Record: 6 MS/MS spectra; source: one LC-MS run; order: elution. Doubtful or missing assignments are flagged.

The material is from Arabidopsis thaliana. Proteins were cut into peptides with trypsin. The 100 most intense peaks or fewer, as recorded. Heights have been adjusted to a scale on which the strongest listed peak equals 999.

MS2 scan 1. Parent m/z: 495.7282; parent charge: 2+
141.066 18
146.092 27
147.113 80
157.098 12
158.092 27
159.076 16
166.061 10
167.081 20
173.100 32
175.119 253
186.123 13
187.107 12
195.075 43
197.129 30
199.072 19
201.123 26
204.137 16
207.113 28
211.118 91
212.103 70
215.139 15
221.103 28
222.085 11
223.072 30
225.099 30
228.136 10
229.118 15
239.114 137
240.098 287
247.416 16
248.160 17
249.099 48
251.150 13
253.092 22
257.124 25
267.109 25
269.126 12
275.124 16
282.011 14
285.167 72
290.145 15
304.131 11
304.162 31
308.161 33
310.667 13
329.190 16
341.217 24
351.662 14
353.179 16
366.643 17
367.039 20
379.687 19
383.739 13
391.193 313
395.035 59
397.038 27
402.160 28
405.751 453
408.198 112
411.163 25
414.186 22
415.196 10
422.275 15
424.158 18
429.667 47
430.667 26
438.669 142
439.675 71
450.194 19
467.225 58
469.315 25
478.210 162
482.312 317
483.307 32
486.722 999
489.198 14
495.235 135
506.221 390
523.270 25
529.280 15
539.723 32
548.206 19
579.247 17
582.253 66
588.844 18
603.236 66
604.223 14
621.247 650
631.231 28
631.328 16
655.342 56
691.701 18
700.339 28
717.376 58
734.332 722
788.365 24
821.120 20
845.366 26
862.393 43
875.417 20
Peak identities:
y1-NH3	158.092
y1	175.119
int LD-CO	201.123
int LD	229.118
b2-H2O	239.114
b2-NH3	240.098
b2	257.124
y2	304.162
b3-NH3	353.179
y3	391.193
b4-H2O	467.225
parent-H2O^2	486.722
y4-NH3	489.198
y4	506.221
b5-H2O	582.253
y5-H2O	603.236
y5-NH3	604.223
y5	621.247
y6	734.332
y7-NH3	845.366
y7	862.393
Candidates, best first:
1) QQLDDSER - high

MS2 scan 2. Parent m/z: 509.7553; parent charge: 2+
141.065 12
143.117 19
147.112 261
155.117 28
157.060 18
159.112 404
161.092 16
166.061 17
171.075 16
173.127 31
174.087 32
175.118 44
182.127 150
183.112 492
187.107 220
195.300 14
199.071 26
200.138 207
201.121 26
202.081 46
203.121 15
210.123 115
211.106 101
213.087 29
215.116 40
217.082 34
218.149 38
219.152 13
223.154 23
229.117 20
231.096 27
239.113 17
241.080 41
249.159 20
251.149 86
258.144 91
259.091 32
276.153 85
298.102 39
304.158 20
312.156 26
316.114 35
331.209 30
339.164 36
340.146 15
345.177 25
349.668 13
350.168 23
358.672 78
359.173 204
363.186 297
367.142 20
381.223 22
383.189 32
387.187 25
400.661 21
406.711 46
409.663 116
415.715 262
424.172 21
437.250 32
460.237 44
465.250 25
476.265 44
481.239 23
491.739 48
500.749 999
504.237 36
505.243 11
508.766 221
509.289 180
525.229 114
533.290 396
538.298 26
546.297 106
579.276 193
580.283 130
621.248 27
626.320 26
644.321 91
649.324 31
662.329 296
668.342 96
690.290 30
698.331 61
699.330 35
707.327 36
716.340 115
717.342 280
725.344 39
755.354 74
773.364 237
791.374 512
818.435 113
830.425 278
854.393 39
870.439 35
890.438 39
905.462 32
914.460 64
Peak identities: no ion series assigned
Candidates, best first: no confident match

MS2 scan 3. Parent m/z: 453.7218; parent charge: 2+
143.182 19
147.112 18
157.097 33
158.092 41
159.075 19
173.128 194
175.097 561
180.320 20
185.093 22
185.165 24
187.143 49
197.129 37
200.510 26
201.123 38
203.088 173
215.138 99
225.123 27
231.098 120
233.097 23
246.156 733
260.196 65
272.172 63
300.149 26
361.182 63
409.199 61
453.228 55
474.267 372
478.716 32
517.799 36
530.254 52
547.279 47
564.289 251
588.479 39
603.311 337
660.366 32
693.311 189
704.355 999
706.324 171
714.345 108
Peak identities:
y1-NH3	158.092
b2	203.088
int TE	231.098
int MT	233.097
y2	246.156
y3	361.182
y7-H2O^2	409.199
y4	474.267
y5	603.311
y6	704.355
Candidates, best first:
1) AMTEIDAR - fairly high

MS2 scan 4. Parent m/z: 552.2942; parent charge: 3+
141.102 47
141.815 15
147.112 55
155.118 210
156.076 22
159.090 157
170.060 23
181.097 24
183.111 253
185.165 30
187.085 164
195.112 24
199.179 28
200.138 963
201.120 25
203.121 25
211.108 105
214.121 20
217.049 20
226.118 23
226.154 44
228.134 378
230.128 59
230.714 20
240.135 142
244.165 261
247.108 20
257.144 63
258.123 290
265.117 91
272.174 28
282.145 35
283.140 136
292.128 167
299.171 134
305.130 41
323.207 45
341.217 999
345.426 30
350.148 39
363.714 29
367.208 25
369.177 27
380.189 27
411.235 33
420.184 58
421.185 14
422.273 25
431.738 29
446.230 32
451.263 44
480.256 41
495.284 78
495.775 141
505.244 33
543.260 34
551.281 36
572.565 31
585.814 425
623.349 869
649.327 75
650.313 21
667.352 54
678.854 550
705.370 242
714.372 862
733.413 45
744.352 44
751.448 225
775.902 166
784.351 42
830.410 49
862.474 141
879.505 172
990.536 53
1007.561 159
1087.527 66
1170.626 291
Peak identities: no ion series assigned
Candidates, best first: unidentified

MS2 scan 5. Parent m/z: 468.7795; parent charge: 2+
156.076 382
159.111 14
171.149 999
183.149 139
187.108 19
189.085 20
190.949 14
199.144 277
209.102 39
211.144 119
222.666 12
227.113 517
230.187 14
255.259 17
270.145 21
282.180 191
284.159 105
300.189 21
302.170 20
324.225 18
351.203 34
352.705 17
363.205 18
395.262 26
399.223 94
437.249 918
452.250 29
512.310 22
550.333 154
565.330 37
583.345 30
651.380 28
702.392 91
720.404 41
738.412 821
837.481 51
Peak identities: no ion series assigned
Candidates, best first: not identified

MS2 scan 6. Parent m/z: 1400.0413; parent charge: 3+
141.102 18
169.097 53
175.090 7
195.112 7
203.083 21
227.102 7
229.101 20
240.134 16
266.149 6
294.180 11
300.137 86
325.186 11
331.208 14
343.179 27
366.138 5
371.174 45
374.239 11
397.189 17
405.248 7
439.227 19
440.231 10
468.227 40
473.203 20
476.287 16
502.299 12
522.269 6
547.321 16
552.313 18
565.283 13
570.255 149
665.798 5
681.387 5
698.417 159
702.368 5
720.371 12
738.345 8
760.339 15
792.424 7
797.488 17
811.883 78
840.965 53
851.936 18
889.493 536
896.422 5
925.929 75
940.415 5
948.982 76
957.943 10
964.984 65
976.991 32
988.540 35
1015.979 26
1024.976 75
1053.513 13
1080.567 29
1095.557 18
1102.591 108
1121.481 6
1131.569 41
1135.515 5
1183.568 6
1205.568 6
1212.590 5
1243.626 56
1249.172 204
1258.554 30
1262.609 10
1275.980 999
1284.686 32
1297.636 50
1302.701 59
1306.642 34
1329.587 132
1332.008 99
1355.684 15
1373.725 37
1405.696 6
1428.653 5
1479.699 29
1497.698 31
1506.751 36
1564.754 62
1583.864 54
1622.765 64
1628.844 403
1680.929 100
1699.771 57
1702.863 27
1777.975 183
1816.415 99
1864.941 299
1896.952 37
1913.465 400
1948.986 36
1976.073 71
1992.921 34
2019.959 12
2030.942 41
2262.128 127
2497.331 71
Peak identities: no ion series assigned
Candidates, best first: unknown